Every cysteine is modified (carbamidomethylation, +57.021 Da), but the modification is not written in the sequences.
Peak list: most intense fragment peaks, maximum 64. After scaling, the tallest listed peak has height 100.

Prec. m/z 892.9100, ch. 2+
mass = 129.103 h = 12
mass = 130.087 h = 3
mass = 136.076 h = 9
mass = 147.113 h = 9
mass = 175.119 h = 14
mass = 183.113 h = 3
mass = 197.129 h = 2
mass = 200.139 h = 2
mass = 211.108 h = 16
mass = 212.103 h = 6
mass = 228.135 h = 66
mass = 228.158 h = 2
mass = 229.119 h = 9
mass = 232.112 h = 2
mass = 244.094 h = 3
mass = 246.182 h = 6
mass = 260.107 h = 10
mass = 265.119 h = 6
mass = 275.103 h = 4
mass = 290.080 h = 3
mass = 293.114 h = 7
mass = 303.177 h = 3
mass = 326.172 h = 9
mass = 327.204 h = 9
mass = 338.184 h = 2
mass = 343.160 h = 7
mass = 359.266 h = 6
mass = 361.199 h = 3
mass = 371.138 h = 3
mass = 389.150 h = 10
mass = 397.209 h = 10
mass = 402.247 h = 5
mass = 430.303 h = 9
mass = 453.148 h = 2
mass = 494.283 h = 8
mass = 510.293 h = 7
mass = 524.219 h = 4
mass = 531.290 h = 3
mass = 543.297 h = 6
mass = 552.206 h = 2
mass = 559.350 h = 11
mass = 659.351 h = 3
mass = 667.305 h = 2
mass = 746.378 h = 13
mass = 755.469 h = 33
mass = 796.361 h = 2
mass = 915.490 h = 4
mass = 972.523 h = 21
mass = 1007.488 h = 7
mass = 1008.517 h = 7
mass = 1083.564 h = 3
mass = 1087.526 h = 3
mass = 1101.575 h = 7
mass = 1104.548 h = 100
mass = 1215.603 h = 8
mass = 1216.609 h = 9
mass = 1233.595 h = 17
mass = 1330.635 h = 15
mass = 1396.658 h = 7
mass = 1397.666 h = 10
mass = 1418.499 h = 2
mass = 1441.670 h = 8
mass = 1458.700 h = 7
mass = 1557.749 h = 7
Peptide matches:
* CVEYEPNFSQEVQR, fairly confident
Molecular formula: C76H113N21O27S
Theoretical neutral mass: 1783.7835 Da
Precursor error: +12.3 ppm
Cleavages seen: 11 of 13
Protein: Glutathione hydrolase 5 proenzyme (GGT5, P36269)
Neutral mass: 1783.805 Da
Order not shown by the fragments: C1-V2, N7-F8
Interpreted peaks: y9 = 1104.55 | y10 = 1233.60 | y1 = 175.12 | y6 = 746.38 | y11 M+1 = 1397.67 | b2 = 260.11 | b3 = 389.15 | imm. Y = 136.08 | y11 = 1396.66 | y8 = 1007.49 | y3 = 402.25 | a4 = 524.22 | y4 = 531.29 | y2 = 303.18 | y9-NH3 = 1087.53 | b3-H2O = 371.14 | y5 = 659.35 | a2 = 232.11 | b4 = 552.21

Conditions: Organism: Homo sapiens. Sample details: material: colon mucosa biopsy (sigmoid); clinical group: healthy control; method: nanoLC C18, Q Exactive Plus, positive DDA, label-free. MS2 fragmentation method: HCD.